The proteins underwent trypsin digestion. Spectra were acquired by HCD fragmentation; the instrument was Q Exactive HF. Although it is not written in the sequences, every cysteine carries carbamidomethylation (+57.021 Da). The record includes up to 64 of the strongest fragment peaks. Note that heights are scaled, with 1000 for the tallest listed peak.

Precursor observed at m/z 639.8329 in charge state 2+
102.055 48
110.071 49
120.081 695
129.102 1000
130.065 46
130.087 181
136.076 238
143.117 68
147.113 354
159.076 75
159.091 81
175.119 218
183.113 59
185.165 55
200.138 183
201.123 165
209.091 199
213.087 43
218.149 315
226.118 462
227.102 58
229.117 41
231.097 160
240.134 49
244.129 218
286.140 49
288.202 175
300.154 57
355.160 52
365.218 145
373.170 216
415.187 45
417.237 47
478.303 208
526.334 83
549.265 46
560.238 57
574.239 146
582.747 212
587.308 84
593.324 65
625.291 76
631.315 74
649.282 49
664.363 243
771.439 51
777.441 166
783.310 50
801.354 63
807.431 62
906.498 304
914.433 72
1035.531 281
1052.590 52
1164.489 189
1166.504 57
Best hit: DKEEIADLFAK (firm)
Modified residues: none; Monoisotopic mass: 1277.6503 Da; Error: +0.7 ppm; Explained intensity: 66%; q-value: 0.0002; Neutral mass: 1277.651 Da; Stretches of unproven order: D1-K2
Peak annotations:
E immonium: 102.055
F immonium: 120.081
y1-H2O: 129.102
y1-NH3: 130.087
y1: 147.113
y2-H2O: 200.138
y2-NH3: 201.123
y2: 218.149
b2-H2O: 226.118
b2-NH3: 227.102
internal DL: 229.117
b2: 244.129
internal IAD: 300.154
b3-H2O: 355.160
y3: 365.218
b3: 373.170
y4: 478.303
y5: 593.324
p-NH3^2: 631.315
y6: 664.363
y7: 777.441
b7: 801.354
y8: 906.498
b8: 914.433
y9: 1035.531